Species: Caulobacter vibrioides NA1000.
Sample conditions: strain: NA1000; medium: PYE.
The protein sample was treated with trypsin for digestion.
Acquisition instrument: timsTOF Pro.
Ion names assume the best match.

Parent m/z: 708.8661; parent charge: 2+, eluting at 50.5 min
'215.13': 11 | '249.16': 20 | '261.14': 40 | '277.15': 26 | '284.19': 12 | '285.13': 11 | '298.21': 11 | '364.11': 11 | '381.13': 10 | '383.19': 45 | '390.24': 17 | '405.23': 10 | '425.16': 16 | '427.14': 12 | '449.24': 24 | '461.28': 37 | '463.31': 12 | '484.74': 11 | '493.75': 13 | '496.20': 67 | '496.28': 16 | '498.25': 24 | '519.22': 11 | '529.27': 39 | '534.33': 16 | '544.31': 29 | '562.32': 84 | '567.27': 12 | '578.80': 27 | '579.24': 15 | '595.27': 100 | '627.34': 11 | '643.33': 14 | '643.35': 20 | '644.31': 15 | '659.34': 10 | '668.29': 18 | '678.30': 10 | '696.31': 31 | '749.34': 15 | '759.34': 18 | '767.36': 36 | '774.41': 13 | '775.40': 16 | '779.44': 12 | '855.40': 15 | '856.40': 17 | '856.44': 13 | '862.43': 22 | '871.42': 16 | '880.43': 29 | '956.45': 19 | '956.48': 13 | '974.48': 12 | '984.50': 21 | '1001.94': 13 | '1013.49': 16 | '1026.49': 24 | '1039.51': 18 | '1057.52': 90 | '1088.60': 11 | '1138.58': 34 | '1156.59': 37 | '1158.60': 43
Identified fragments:
249.16 a2
261.14 y2
277.15 b2
298.21 internal LIA
383.19 internal PDAV
390.24 b3
425.16 internal PDPD
461.28 b4
496.20 internal PDPDA
496.28 internal PDAVL
534.33 a5
544.31 b5-H2O
562.32 b5
595.27 internal PDPDAV
643.33 y6
774.41 b7
855.40 y8
956.45 y9
1039.51 b10-H2O
1057.52 b10
1138.58 b11-H2O
1156.59 b11
Candidate: YLIATPDPDAVLE (99%)
Mods: none
Formula: C65H101N13O22
Calculated monoisotopic mass: 1415.7184 Da
Explained intensity: 51%
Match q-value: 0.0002
Observed mass: 1415.718 Da
Termini: one end was not made by the enzyme
Order not shown by the fragments: Y1-L2, P6-D7, P8-A10, L12-E13